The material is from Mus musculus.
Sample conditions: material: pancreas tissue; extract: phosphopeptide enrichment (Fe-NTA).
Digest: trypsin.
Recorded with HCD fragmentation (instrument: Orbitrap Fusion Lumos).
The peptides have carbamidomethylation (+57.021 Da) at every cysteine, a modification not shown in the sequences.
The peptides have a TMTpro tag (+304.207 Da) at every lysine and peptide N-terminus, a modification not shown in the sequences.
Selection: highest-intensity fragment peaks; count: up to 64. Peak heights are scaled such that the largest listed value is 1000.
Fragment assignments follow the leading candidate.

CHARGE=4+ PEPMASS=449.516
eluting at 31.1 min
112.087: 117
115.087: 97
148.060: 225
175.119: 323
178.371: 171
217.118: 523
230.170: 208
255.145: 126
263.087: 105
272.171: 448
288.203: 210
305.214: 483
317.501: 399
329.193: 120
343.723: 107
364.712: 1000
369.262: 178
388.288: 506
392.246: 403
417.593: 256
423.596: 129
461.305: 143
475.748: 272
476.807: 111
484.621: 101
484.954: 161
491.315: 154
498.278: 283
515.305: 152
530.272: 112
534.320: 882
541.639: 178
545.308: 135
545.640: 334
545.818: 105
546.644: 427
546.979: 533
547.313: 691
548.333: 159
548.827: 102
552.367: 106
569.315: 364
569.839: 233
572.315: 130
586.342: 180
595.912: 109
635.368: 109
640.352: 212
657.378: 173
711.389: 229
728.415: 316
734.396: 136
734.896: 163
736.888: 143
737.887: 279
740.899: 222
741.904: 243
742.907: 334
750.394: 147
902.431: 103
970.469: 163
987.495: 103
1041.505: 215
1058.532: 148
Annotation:
ion	m/z
y1+	175.12
y2+	272.17
y4+	515.31
y5+	586.34
y6+	657.38
y6++	329.19
y7+	728.42
y7++	364.71
y10+	987.50
y11+	1058.53
b1++	369.26
b4++	476.81
b5++	534.32
b6++	569.84
y2-NH3+	255.15
y4-NH3+	498.28
y5-NH3+	569.32
y6-NH3+	640.35
y7-NH3+	711.39
y10-NH3+	970.47
y11-NH3+	1041.51
imm R-NH3	112.09
cleaved tag	305.21
First choice: KAGSDAAASRPR
Probability correct: 0.99
Next best: none
Modified residues: only the fixed ones
Calculated mass: 1794.0357 Da
Explained intensity: 42%
Bonds covered: 9 of 11
Observed mass: 1794.035 Da